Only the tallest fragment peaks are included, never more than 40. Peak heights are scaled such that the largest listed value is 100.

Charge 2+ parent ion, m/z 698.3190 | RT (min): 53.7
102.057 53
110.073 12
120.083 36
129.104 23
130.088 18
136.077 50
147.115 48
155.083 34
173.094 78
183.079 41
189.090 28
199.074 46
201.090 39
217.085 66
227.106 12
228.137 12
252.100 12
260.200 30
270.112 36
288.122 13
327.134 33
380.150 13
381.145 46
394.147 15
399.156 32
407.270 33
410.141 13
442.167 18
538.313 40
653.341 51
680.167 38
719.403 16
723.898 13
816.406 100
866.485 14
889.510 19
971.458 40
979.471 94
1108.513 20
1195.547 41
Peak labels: y1 +K (147.115) | y2 +L (260.200) | y3 +F (407.270) | y4 +M (538.313) | y5 +D (653.341) | y6 +Y (816.406) | y7 +Y (979.471) | y8 +E (1108.513) | y9 +S (1195.547) | b2 +EA (201.090) | b3 +S (288.122) | y1-H2O (129.104) | y1-NH3 (130.088) | b2-H2O (183.079) | b3-H2O (270.112) | b4-H2O (399.156) | a1 (102.057) | a2 (173.094) | internal SE-CO (189.090) | internal SE-H2O (199.074) | internal SE (217.085) | internal SEY (380.150) | internal DMF (394.147) | internal YDM (410.141) | internal YYD (442.167) | imm(F) (120.083) | imm(Y) (136.077)
Peptide: EASEYYDMFLK, 99%
Formula: C64H90N12O21S; Calculated monoisotopic mass: 1394.6064 Da; Cleavages seen: 9 of 10; Order not shown by the fragments: E1-A2

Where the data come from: Conditions of this sample: material: bacterial cells; medium: meat simulation medium; time: exponential growth phase. The proteins were cleaved with trypsin. Fragment spectra were generated by HCD and measured on Q Exactive HF-X.